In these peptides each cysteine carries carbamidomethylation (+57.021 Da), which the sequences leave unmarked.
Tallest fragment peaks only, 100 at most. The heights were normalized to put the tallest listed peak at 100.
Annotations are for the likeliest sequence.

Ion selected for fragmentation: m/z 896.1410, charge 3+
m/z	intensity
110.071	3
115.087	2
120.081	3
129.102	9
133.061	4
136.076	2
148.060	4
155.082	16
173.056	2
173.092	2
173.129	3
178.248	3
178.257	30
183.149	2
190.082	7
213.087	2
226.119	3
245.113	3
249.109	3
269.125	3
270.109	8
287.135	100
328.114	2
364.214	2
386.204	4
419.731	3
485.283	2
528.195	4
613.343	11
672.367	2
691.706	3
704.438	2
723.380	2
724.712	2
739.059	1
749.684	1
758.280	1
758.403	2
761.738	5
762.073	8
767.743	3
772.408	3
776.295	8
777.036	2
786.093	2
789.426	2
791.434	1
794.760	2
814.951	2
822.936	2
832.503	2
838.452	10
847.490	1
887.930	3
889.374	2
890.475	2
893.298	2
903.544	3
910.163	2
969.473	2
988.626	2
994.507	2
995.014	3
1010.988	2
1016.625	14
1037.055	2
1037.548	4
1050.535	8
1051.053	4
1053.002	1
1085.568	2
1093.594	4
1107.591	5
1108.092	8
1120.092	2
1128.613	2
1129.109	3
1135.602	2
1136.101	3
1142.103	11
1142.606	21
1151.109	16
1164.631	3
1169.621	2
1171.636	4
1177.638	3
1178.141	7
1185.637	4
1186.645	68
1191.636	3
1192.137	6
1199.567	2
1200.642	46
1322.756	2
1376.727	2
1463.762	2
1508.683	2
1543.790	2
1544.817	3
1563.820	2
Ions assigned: 120.081 is immonium F, 133.061 is y1, 155.082 is int. PG, 173.056 is y2-NH3, 190.082 is y2, 213.087 is int. PD, 226.119 is int. QP, 269.125 is y3-H2O, 270.109 is y3-NH3, 287.135 is y3, 386.204 is y4, 419.731 is b7²⁺, 485.283 is b4, 613.343 is b5, 838.452 is b7, 994.507 is b17²⁺, 995.014 is b17²⁺ iso1, 1037.548 is y19²⁺, 1050.535 is b9, 1051.053 is b18²⁺, 1107.591 is b19²⁺, 1108.092 is b19²⁺ iso1, 1128.613 is y11-H2O, 1142.103 is b20-H2O²⁺, 1142.606 is b20-NH3²⁺, 1151.109 is b20²⁺, 1191.636 is b21-H2O²⁺, 1192.137 is b21-NH3²⁺, 1200.642 is b21²⁺
Candidates:
1. TRLNQPQPDFTKNRSGFILSVPGN: highly likely, 90%
Mods: none | Molecular formula: C118H188N36O36 | Bonds covered: 11 of 23 | Protein: Unconventional myosin-Id (MYO1D, O94832) | Residues: 983-1006 | Organism: Homo sapiens | Precursor neutral mass: 2685.401 Da

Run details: Organism of origin: Homo sapiens. Sample conditions: material: cell lysate affinity pull-down; extract: anti-HA pull-down. Protease for the digest: Glu-C. Which instrument and fragmentation? Orbitrap Fusion Lumos and HCD.